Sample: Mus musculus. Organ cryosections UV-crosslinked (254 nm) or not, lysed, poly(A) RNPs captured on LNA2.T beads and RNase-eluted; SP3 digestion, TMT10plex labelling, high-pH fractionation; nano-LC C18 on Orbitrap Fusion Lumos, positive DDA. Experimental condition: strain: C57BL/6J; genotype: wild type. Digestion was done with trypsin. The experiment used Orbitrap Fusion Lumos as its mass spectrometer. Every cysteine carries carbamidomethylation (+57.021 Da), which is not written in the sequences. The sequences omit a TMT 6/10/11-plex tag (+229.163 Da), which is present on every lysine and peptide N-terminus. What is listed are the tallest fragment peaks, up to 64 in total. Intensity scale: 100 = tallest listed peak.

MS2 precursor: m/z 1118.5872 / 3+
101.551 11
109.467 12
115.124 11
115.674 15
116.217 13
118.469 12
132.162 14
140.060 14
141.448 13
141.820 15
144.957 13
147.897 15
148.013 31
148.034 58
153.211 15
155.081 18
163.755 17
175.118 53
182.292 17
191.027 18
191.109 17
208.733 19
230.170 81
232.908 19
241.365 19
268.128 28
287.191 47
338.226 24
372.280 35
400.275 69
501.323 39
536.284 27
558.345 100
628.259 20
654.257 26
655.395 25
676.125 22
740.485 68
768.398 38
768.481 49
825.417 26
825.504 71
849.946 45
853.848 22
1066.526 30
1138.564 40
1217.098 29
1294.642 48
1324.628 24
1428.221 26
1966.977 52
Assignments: 175.118 y_1+, 230.170 whole tag, 268.128 int(GPP(ox)), 287.191 b_1+, 372.280 a_2+, 400.275 b_2+, 501.323 b_3+, 558.345 b_4+, 655.395 b_5+, 740.485 a_6+, 768.398 y_8+, 768.481 b_6+, 825.417 y_9+, 825.504 b_7+, 1066.526 y_12+
Match: GLTGPIGPP(ox)GPAGAP(ox)GDKGEAGPSGPP(ox)GPTGAR - 25%; or anything else - 75%